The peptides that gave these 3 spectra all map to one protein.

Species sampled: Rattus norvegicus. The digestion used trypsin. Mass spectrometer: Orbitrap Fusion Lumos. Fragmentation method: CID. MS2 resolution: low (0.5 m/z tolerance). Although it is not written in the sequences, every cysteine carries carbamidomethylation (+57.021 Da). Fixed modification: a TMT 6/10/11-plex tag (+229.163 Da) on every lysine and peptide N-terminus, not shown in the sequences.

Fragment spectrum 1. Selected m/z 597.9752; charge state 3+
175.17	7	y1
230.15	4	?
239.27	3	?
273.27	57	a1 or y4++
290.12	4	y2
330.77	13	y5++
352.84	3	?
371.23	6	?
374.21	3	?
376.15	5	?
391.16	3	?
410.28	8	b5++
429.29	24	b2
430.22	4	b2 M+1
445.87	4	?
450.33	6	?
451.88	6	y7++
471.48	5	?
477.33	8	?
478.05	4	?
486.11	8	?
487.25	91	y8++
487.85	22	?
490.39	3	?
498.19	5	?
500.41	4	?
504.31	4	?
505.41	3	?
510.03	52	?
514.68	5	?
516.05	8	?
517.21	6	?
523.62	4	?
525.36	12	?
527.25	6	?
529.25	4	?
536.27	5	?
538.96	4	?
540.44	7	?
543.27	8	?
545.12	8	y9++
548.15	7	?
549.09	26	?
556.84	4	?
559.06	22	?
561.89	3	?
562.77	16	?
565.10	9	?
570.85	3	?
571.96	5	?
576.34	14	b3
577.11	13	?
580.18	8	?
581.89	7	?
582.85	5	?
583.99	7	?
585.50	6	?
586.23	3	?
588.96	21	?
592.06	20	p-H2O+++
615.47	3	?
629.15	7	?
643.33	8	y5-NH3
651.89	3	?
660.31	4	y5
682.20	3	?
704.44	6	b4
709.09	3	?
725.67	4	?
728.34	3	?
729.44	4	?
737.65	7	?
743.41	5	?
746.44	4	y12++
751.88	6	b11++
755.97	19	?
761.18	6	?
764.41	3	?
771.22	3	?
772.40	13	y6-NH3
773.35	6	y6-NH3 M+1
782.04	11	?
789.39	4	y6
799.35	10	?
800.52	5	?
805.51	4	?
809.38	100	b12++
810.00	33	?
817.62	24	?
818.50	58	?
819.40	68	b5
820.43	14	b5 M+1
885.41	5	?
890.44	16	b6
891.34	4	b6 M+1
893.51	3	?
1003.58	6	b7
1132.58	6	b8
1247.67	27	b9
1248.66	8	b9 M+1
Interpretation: AQFQDALEDVRDR
Confidence: 99%

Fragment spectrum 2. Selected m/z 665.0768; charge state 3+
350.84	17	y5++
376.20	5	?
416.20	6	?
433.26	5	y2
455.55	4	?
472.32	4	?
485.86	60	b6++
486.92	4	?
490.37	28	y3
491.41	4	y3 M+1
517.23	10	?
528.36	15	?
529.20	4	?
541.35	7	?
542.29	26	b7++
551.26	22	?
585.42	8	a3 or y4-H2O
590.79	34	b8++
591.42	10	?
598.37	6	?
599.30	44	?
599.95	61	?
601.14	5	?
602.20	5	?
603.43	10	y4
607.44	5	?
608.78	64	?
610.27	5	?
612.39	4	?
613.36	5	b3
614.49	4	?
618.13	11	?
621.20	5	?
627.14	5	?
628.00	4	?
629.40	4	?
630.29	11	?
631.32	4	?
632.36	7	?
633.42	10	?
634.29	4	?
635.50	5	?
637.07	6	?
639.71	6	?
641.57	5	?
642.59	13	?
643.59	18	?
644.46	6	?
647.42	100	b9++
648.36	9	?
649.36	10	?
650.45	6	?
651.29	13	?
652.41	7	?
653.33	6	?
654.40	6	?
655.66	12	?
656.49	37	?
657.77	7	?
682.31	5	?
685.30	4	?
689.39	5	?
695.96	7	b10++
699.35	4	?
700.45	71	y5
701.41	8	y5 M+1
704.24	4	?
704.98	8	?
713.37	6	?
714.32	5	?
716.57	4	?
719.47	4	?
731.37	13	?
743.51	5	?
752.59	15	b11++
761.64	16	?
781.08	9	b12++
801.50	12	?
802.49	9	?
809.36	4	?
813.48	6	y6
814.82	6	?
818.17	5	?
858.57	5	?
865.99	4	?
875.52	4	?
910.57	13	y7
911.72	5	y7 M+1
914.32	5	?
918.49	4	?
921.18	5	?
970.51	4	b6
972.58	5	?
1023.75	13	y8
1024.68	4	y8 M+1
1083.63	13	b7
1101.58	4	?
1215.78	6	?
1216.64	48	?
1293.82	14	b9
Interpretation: NRIEIDIPLPLGGK
Confidence: 99%

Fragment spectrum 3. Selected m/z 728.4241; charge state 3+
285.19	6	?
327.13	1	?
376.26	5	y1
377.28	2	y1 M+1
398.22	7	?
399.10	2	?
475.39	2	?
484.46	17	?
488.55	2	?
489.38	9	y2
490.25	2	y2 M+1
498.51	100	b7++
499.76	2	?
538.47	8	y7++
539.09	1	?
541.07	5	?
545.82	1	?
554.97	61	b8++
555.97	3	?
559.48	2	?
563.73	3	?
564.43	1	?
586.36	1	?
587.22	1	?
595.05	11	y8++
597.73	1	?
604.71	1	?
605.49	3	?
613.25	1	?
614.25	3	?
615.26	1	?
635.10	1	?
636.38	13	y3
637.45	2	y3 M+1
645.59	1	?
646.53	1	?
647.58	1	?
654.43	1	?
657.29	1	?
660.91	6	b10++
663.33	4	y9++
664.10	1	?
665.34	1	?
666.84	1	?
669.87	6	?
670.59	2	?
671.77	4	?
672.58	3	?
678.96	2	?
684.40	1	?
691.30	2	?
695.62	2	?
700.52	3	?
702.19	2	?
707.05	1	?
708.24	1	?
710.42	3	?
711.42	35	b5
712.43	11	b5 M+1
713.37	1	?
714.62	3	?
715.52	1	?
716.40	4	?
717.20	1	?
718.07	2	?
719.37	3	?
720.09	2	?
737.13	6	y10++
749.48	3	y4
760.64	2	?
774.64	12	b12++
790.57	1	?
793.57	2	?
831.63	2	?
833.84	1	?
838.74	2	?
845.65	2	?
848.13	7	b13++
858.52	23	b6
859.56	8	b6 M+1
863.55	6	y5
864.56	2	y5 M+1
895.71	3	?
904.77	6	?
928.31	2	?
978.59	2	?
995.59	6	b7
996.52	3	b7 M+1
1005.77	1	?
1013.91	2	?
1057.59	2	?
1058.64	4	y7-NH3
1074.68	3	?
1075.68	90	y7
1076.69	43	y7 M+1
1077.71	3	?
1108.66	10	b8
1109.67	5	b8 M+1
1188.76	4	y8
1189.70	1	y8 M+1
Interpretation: VGLPDFHIPDNLFLK
Confidence: 99%

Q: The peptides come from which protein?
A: Apolipoprotein B-100 (Apob, Q7TMA5).